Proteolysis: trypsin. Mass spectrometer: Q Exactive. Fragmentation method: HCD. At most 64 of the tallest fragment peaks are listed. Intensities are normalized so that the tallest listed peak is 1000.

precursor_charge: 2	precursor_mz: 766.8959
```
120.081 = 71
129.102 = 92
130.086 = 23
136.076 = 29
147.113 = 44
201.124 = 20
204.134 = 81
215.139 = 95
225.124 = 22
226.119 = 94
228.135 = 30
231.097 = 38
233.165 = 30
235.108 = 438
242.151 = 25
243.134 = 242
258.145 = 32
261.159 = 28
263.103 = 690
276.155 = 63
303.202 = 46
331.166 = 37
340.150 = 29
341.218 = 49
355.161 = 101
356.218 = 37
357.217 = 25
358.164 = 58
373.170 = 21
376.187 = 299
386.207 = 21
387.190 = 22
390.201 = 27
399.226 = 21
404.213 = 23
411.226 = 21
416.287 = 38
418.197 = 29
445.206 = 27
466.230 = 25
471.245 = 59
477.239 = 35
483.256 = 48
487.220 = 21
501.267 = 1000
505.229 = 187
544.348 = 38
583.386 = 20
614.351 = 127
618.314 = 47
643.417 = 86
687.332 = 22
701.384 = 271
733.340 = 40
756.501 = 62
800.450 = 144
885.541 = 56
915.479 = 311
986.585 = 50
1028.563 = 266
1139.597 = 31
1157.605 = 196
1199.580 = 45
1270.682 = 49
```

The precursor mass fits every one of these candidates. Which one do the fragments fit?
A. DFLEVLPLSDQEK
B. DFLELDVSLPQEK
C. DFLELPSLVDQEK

Option B: DFLELDVSLPQEK. b and y ions matched in the spectrum: 9 for A, 16 for B and 11 for C.

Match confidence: 99%
Annotated peaks: y4 501.267, b2 263.103, a2 235.108, y8 915.479, b3 376.187, y6 701.384, y9 1028.563, internal LE 243.134, y10 1157.605, b4 505.229, y7 800.450, y5 614.351, internal PQE 355.161, internal LE-28 215.139, internal PQ 226.119, y1-18 129.102, imm F 120.081, y2 276.155, internal LELD 471.245, internal ELD 358.164, y11 1270.682, y4-18 483.256, b5 618.314, y1 147.113, b6 733.340, internal LEL 356.218, y2-18 258.145, y10-18 1139.597, internal FL-28 233.165, internal ELD-18 340.150, internal FL 261.159, internal FLE 390.201, y3 404.213, y1-17 130.086, y3-17 387.190, internal LE-18 225.124, y3-18 386.207, b4-18 487.220, internal SL 201.124